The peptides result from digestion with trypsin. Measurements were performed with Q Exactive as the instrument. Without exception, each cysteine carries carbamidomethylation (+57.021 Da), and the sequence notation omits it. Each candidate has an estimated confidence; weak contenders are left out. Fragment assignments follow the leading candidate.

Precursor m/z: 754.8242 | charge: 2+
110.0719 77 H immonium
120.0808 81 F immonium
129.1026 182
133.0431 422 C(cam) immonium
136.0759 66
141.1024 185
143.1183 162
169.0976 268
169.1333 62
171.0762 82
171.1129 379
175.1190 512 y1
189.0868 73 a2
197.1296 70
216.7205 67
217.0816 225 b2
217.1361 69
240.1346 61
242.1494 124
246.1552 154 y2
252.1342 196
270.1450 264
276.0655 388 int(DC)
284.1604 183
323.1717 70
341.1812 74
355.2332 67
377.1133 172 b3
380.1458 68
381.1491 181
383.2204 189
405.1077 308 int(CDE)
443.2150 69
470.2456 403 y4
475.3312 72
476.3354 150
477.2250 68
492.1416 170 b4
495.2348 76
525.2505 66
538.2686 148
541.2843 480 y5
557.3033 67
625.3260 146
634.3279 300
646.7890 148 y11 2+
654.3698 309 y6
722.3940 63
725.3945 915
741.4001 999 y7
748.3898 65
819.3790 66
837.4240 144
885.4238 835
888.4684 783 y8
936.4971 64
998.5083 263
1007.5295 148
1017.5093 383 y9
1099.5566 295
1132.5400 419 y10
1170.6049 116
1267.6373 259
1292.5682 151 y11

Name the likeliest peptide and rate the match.
TDCDEFSLASHAR (very strong, 99%)

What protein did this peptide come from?
3-ketoacyl-CoA thiolase (Thiolase I, acetyl-CoA transferase), in complex with FadB (fadA, Q0REJ4), residues 152 to 164.

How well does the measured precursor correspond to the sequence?
Compared with the calculated m/z (754.8254), the error amounts to -1.5 ppm.

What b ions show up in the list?
b2, b3 and b4.